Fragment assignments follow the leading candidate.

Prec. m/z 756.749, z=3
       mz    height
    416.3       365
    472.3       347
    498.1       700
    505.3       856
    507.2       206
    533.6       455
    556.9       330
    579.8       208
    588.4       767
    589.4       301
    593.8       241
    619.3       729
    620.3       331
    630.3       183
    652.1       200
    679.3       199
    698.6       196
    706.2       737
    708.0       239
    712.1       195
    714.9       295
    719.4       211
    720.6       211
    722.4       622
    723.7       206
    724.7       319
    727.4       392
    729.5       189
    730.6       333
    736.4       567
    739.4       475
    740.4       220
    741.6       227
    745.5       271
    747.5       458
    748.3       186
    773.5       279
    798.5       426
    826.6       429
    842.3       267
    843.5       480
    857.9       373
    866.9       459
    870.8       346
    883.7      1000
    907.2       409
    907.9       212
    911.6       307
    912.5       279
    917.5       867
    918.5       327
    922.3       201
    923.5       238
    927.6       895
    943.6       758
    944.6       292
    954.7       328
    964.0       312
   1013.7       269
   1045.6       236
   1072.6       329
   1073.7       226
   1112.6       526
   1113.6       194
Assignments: y4 = 416.3, y6 = 588.4, y7 = 773.5, y9 = 943.6, y10 = 1072.6, y11^2 = 593.8, y13^2 = 679.3, y14^2 = 736.4, b6 = 727.4, b7 = 798.5, b8 = 911.6, y6 13C = 589.4, y9 13C = 944.6, y10 13C = 1073.7
Assignment: REVENVAITALEGLK(+57.02)GDLAGR, more likely than not, 65% or REVENVAITALEGLKGD(+57.02)LAGR, less likely, 10%
These differ only in where the modification sits.
Neutral mass: 2267.225 Da

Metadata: Material from Mus musculus was analysed. enzyme=trypsin. Note that the data were acquired on LTQ Orbitrap Elite with CID fragmentation. Fragment masses are of low resolution, good to about 0.5 m/z.